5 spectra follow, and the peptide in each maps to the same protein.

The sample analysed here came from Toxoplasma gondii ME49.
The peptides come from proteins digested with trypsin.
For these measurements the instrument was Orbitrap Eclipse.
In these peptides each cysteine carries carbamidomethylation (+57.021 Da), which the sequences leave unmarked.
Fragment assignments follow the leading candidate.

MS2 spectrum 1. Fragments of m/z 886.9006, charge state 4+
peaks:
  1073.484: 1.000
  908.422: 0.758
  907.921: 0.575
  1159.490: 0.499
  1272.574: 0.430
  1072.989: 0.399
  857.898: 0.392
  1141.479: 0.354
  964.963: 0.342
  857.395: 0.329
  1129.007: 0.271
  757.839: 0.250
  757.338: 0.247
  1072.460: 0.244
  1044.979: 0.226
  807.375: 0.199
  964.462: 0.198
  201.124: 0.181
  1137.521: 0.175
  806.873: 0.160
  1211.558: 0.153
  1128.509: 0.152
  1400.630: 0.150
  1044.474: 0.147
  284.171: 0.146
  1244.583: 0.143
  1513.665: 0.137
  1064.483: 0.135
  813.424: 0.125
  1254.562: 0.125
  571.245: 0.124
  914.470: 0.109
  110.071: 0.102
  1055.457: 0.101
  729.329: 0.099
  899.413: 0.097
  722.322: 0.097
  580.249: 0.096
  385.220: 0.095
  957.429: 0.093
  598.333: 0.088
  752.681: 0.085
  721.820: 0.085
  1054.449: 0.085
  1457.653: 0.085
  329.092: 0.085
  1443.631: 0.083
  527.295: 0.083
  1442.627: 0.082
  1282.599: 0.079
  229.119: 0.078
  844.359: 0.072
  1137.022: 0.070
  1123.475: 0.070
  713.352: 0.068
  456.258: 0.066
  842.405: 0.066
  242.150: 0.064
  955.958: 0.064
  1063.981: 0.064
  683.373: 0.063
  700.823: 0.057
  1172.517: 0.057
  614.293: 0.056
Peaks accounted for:
284.171	y2+
385.220	y3+
456.258	y4+
527.295	y5+
914.470	y10+
1211.558	y12+
1282.599	y13+
1442.627	y14+
721.820	y14++
1513.665	y15+
757.338	y15++
806.873	y16++
857.395	y17++
907.921	y18++
964.462	y19++
1044.474	y20++
1072.989	y21++
1137.022	y22++
229.119	b2+
598.333	b5+
842.405	b7+
957.429	b8+
1072.460	b9+
1159.490	b10+
580.249	b10++
1272.574	b11+
1400.630	b12+
700.823	b12++
1457.653	b13+
729.329	b13++
899.413	y18-NH3++
955.958	y19-NH3++
1063.981	y21-H2O++
1064.483	y21-NH3++
1128.509	y22-NH3++
1054.449	b9-H2O+
1141.479	b10-H2O+
571.245	b10-H2O++
1254.562	b11-H2O+
201.124	a2+
1244.583	a11+
242.150	int LQ
110.071	immonium H
722.322	y14++ isotope
757.839	y15++ isotope
807.375	y16++ isotope
857.898	y17++ isotope
908.422	y18++ isotope
964.963	y19++ isotope
1044.979	y20++ isotope
1055.457	b9-H2O+ isotope
1073.484	y21++ isotope
1129.007	y22-NH3++ isotope
1137.521	y22++ isotope
1443.631	y14+ isotope
Putative IDs: {"EVVNRDEDDSLQGCLTTVACAHCSGSGVAATHK": "almost certain, 99%"}

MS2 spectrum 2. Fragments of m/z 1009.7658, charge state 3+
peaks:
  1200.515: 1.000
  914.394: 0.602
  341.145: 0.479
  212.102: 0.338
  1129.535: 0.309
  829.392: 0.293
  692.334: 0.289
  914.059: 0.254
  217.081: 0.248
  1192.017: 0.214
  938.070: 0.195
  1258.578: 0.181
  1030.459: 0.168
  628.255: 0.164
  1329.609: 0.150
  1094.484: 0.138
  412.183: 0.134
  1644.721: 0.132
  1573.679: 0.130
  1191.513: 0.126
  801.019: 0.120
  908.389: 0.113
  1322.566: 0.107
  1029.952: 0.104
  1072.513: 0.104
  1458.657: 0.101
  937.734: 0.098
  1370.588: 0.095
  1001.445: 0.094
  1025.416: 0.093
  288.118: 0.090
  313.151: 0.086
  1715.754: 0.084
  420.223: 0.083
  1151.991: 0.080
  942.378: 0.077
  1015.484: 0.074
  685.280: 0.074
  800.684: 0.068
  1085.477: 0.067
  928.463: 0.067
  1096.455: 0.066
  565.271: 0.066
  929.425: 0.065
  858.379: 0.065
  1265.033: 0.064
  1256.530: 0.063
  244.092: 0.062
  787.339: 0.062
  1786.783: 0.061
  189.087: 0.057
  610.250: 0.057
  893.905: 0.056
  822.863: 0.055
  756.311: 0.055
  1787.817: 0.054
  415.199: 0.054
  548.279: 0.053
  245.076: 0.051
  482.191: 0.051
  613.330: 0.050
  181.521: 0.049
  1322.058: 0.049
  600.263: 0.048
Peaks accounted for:
420.223	y3+
548.279	y4+
692.334	y6+
829.392	y7+
415.199	y7++
928.463	y8+
1015.484	y9+
1072.513	y10+
1129.535	y11+
565.271	y11++
1258.578	y12+
1329.609	y13+
1458.657	y14+
1573.679	y15+
787.339	y15++
1644.721	y16+
822.863	y16++
1715.754	y17+
858.379	y17++
1786.783	y18+
893.905	y18++
929.425	y19++
1001.445	y21++
1029.952	y22++
1094.484	y23++
1151.991	y24++
1200.515	y25++
1265.033	y26++
1322.058	y27++
1370.588	y28++
914.059	y28+++
937.734	y29+++
217.081	b2+
288.118	b3+
628.255	b6+
1085.477	y23-H2O++
1191.513	y25-H2O++
1256.530	y26-NH3++
482.191	b5-NH3+
610.250	b6-H2O+
189.087	a2+
600.263	a6+
212.102	int PN
244.092	int NE
245.076	int DE
341.145	int PNE
412.183	int EAPN
914.394	y28+++ isotope
938.070	y29+++ isotope
1030.459	y22++ isotope
1192.017	y25-H2O++ isotope
1322.566	y27++ isotope
Putative IDs: {"SEAPNEPDEGGSAAAADEAEGGSVHGSQSWK": "almost certain, 99%"}

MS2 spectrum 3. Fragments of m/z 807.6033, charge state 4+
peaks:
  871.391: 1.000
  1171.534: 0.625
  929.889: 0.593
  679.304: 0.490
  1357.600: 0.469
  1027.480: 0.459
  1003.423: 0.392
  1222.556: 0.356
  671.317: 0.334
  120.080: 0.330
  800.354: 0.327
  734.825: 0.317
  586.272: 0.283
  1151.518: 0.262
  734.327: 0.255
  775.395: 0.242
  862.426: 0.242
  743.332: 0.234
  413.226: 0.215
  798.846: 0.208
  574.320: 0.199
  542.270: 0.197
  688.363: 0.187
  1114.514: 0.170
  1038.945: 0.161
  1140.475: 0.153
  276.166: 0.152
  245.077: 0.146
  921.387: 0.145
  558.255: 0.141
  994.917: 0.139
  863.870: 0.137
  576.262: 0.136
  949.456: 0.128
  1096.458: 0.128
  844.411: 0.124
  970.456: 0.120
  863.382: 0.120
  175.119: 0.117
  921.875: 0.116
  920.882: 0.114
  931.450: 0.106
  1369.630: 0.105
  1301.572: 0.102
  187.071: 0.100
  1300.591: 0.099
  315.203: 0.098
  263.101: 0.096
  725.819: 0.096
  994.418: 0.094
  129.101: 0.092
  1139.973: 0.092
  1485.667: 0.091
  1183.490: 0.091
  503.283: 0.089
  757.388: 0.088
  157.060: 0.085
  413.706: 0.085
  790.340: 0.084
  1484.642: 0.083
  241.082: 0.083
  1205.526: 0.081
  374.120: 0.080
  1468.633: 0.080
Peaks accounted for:
175.119	y1+
276.166	y2+
413.226	y3+
542.270	y4+
671.317	y5+
800.354	y6+
871.391	y7+
970.456	y8+
1027.480	y9+
1114.514	y10+
1171.534	y11+
586.272	y11++
1357.600	y13+
679.304	y13++
1485.667	y14+
743.332	y14++
929.889	y17++
1003.423	y18++
1038.945	y19++
1096.458	y20++
1139.973	y21++
1183.490	y22++
315.203	b3+
503.283	b5+
574.320	b6+
688.363	b7+
775.395	b8+
862.426	b9+
949.456	b10+
1151.518	b12+
576.262	b12++
1222.556	b13+
1369.630	b14+
1484.642	b15+
1468.633	y14-NH3+
734.825	y14-NH3++
863.870	y16-NH3++
920.882	y17-H2O++
994.418	y18-H2O++
994.917	y18-NH3++
757.388	b8-H2O+
844.411	b9-H2O+
931.450	b10-H2O+
1205.526	b13-NH3+
187.071	int DA
245.077	int DE
263.101	int FD
374.120	int DEE
120.080	immonium F
921.387	y17-H2O++ isotope
1140.475	y21++ isotope
Putative IDs: {"KSVSTANSSSSDAFDEEQGEGSGVAEEEHTR": "almost certain, 99%"}

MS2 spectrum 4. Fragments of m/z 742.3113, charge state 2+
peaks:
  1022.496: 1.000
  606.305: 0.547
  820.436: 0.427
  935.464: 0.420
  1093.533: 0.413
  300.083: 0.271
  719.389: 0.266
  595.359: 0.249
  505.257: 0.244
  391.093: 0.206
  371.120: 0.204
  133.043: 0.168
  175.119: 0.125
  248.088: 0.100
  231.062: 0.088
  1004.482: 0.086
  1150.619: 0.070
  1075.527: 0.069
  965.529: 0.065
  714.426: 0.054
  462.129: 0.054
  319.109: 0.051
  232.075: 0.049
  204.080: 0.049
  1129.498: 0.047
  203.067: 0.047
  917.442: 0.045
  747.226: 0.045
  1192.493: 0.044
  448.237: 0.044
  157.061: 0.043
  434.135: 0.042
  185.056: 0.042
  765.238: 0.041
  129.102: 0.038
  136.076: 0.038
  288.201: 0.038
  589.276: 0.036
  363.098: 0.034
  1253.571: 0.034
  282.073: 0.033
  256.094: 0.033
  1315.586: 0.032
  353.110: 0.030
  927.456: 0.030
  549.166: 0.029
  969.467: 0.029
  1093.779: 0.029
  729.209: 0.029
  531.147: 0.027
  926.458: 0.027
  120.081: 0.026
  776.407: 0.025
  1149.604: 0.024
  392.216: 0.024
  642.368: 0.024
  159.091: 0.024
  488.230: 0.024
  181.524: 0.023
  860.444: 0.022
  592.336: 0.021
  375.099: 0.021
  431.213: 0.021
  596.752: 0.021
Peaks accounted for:
175.119	y1+
288.201	y2+
448.237	y3+
505.257	y4+
606.305	y5+
719.389	y6+
820.436	y7+
935.464	y8+
1022.496	y9+
1093.533	y10+
1253.571	y11+
231.062	b2+
391.093	b3+
462.129	b4+
549.166	b5+
765.238	b7+
431.213	y3-NH3+
488.230	y4-NH3+
589.276	y5-NH3+
1004.482	y9-H2O+
1075.527	y10-H2O+
531.147	b5-H2O+
747.226	b7-H2O+
203.067	a2+
363.098	a3+
434.135	a4+
204.080	int CA-CO
232.075	int CA
319.109	int CAS
133.043	immonium C(cam)
Putative IDs: {"DDCASDTITGCIR": "almost certain, 99%"}

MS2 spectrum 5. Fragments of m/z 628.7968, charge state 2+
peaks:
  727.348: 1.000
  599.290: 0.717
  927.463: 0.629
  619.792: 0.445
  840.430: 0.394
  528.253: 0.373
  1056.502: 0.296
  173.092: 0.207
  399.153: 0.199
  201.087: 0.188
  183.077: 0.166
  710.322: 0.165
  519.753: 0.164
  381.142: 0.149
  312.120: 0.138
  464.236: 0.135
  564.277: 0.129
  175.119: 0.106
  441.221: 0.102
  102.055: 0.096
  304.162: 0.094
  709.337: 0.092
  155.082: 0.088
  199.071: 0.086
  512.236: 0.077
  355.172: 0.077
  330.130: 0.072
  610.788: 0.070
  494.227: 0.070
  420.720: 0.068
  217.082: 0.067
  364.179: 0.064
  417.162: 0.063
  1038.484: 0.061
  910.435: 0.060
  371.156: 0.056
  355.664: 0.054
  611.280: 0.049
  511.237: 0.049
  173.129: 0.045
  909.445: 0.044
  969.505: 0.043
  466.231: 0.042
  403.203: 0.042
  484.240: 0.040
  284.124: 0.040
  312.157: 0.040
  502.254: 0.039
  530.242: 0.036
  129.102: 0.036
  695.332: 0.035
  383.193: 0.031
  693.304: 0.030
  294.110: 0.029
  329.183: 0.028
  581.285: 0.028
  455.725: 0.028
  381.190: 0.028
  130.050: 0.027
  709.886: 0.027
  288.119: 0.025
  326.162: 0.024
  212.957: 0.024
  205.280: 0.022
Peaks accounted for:
175.119	y1+
304.162	y2+
441.221	y3+
528.253	y4+
599.290	y5+
727.348	y6+
364.179	y6++
840.430	y7+
420.720	y7++
927.463	y8+
464.236	y8++
1056.502	y9+
564.277	y10++
201.087	b2+
330.130	b3+
417.162	b4+
530.242	b5+
581.285	y5-H2O+
709.337	y6-H2O+
710.322	y6-NH3+
355.172	y6-H2O++
355.664	y6-NH3++
910.435	y8-NH3+
455.725	y8-NH3++
519.753	y9-H2O++
183.077	b2-H2O+
312.120	b3-H2O+
399.153	b4-H2O+
512.236	b5-H2O+
102.055	a1+
173.092	a2+
502.254	a5+
619.792	precursor-H2O++
199.071	int ES-H2O
217.082	int ES
288.119	int AES
329.183	int SLQ
Putative IDs: {"EAESLQASHER": "almost certain, 99%"}

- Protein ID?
  Transmembrane protein (TGME49_225330, S8G5S4).

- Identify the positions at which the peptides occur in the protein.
  KSVSTANSSSSDAFDEEQGEGSGVAEEEHTR (149-179), SEAPNEPDEGGSAAAADEAEGGSVHGSQSWK (191-221), EAESLQASHER (316-326), EVVNRDEDDSLQGCLTTVACAHCSGSGVAATHK (356-388), DDCASDTITGCIR (568-580).

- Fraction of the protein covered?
  119 of 699 residues (17%).